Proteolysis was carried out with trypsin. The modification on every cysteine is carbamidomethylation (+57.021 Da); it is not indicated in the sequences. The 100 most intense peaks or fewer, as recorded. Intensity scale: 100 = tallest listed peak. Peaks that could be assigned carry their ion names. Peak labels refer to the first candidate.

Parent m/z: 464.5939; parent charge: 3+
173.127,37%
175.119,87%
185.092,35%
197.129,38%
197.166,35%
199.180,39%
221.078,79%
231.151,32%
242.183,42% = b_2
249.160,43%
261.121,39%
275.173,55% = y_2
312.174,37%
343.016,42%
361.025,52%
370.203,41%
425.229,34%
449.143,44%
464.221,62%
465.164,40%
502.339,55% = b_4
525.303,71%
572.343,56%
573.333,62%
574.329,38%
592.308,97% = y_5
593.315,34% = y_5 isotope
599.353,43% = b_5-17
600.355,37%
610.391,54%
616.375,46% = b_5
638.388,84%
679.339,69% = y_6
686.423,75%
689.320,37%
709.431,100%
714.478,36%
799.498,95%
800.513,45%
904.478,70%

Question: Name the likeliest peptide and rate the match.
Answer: KLLFNPSGPYQK (99%)

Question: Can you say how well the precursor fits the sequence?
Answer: The m/z calculates to 464.5942, so the error is -0.7 ppm.

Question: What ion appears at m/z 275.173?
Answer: Ion: y_2. m/z: 275.173. Corresponds to the last 2 residues (QK), charge 1+.

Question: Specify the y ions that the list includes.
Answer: y2, y5 and y6.

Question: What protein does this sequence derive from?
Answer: Chemokine like factor (CKLF, M3Y102, Mustela putorius), residues 99 to 110.